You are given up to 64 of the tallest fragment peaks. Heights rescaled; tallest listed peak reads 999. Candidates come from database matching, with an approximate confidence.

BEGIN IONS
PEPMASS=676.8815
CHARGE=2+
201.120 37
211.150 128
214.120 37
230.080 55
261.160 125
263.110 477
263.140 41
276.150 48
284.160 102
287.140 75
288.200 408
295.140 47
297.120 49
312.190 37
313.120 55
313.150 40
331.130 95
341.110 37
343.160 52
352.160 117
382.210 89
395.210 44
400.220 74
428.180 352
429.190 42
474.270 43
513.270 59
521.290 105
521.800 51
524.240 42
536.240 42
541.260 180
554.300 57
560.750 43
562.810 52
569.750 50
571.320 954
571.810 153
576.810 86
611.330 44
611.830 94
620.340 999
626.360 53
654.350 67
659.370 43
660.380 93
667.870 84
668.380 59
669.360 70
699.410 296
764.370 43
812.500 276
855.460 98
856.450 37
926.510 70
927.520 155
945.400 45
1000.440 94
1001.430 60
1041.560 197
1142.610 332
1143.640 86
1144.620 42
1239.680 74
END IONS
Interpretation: IPTNDLKPGELR [almost certain, 99%]
Chemical formula: C59H101N17O19; Mass error: +1.8 ppm; Matched intensity: 61%; Backbone bonds with an ion: 9 of 11; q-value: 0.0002; Protein match: Cytochrome c oxidase subunit 2 (Mt-co2, P00406); Taxon: Rattus norvegicus
Identified fragments:
- y_2, 288.200
- y_4, 474.270
- y_5, 571.320
- y_6, 699.410
- y_7, 812.500
- y_8, 927.520
- y_9, 1041.560
- y_9^2+, 521.290
- y_10, 1142.610
- y_10^2+, 571.810
- y_11, 1239.680
- y_11^2+, 620.340
- b_3, 312.190
- b_5, 541.260
- b_6, 654.350
- y_3-NH3, 400.220
- y_5-NH3, 554.300
- y_10-H2O^2+, 562.810
- y_11-H2O^2+, 611.330
- y_11-NH3^2+, 611.830
- b_5-NH3, 524.240
- p-H2O^2+, 667.870
- p-NH3^2+, 668.380
- internal PTN-H2O, 295.140
- internal PTN, 313.150
- internal NDL, 343.160

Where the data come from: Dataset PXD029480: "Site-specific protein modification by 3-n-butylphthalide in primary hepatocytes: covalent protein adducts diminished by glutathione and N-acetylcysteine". Taxon: Rattus norvegicus. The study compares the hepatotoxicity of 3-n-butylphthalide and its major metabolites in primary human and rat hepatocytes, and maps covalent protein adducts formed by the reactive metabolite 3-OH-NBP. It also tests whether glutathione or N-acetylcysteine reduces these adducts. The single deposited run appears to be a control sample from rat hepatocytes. The peptides result from digestion with trypsin. Mass spectrometer: Q Exactive HF-X.